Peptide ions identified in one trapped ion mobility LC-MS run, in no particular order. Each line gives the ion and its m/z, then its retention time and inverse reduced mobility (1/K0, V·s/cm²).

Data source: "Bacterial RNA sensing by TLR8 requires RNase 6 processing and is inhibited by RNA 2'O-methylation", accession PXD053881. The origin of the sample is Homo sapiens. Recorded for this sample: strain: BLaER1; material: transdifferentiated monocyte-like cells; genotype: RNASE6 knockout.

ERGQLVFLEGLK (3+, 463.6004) RT 65.0 min; 1/K0 = 0.749
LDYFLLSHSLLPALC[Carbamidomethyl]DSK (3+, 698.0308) RT 87.5 min; 1/K0 = 0.870
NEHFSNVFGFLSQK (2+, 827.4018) RT 72.9 min; 1/K0 = 1.080
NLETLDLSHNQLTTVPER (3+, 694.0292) RT 62.1 min; 1/K0 = 0.896
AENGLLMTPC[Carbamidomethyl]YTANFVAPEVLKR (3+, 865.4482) RT 81.1 min; 1/K0 = 1.074
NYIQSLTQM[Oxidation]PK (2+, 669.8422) RT 44.6 min; 1/K0 = 0.982
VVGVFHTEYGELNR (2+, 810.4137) RT 46.5 min; 1/K0 = 1.074
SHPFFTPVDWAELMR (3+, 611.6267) RT 86.3 min; 1/K0 = 0.786
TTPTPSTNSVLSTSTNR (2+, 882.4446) RT 32.8 min; 1/K0 = 1.084
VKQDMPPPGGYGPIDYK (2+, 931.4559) RT 42.9 min; 1/K0 = 1.110
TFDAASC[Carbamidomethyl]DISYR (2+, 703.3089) RT 40.1 min; 1/K0 = 0.969
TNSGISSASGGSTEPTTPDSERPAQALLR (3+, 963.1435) RT 45.5 min; 1/K0 = 1.026
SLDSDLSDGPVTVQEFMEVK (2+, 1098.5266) RT 85.3 min; 1/K0 = 1.219
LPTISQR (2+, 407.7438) RT 19.2 min; 1/K0 = 0.756
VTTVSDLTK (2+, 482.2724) RT 21.7 min; 1/K0 = 0.815
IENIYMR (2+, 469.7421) RT 28.7 min; 1/K0 = 0.804
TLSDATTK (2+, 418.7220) RT 5.8 min; 1/K0 = 0.755
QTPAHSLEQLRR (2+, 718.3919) RT 69.6 min; 1/K0 = 1.046
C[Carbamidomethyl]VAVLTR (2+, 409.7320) RT 18.1 min; 1/K0 = 0.761
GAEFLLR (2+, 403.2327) RT 37.1 min; 1/K0 = 0.804
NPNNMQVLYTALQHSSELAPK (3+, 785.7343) RT 79.1 min; 1/K0 = 1.019
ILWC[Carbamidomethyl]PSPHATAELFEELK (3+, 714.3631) RT 84.3 min; 1/K0 = 0.883
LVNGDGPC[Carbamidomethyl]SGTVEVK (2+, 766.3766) RT 26.6 min; 1/K0 = 0.997
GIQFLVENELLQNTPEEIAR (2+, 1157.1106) RT 87.1 min; 1/K0 = 1.303
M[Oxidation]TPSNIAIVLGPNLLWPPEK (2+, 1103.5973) RT 89.4 min; 1/K0 = 1.226
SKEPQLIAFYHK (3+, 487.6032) RT 37.4 min; 1/K0 = 0.801
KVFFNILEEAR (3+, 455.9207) RT 66.7 min; 1/K0 = 0.759
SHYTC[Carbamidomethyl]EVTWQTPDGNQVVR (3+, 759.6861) RT 47.0 min; 1/K0 = 0.879
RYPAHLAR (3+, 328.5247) RT 5.9 min; 1/K0 = 0.704
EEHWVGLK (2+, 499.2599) RT 33.6 min; 1/K0 = 0.855
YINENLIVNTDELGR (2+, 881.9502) RT 71.5 min; 1/K0 = 1.085
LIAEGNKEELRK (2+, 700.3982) RT 8.5 min; 1/K0 = 1.004
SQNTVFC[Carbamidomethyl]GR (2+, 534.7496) RT 14.1 min; 1/K0 = 0.853
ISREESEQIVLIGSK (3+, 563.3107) RT 42.1 min; 1/K0 = 0.789
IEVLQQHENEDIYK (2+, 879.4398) RT 37.9 min; 1/K0 = 1.074
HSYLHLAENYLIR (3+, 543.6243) RT 62.9 min; 1/K0 = 0.856
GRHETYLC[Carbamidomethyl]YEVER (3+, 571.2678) RT 24.8 min; 1/K0 = 0.832
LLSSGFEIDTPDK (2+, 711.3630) RT 60.4 min; 1/K0 = 0.992
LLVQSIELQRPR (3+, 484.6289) RT 50.6 min; 1/K0 = 0.828
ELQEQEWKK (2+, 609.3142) RT 12.0 min; 1/K0 = 0.914
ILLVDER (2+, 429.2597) RT 36.9 min; 1/K0 = 0.822
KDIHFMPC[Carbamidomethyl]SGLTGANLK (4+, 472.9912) RT 48.5 min; 1/K0 = 0.812
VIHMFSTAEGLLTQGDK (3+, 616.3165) RT 70.6 min; 1/K0 = 0.828
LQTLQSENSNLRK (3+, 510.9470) RT 14.6 min; 1/K0 = 0.782
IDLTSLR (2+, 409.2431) RT 46.9 min; 1/K0 = 0.779
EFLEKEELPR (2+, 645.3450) RT 36.4 min; 1/K0 = 0.957
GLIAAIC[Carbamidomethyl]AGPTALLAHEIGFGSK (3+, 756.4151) RT 88.3 min; 1/K0 = 0.972
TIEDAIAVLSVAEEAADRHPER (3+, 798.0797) RT 82.4 min; 1/K0 = 1.017
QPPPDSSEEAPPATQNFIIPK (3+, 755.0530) RT 62.2 min; 1/K0 = 1.015
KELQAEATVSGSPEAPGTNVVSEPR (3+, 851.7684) RT 41.9 min; 1/K0 = 0.934
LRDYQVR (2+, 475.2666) RT 7.9 min; 1/K0 = 0.866
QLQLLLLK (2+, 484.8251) RT 73.2 min; 1/K0 = 0.849
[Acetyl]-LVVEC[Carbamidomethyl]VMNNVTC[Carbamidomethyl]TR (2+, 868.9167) RT 83.9 min; 1/K0 = 1.091
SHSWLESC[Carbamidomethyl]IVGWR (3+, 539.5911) RT 70.8 min; 1/K0 = 0.830
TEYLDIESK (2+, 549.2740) RT 36.6 min; 1/K0 = 0.902
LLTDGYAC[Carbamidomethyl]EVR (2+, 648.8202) RT 41.7 min; 1/K0 = 0.961
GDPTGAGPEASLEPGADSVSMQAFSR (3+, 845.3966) RT 69.9 min; 1/K0 = 0.966
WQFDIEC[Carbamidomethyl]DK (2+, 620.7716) RT 60.4 min; 1/K0 = 0.931
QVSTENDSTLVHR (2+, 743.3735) RT 12.9 min; 1/K0 = 1.026
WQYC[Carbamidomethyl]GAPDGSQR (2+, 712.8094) RT 26.8 min; 1/K0 = 0.953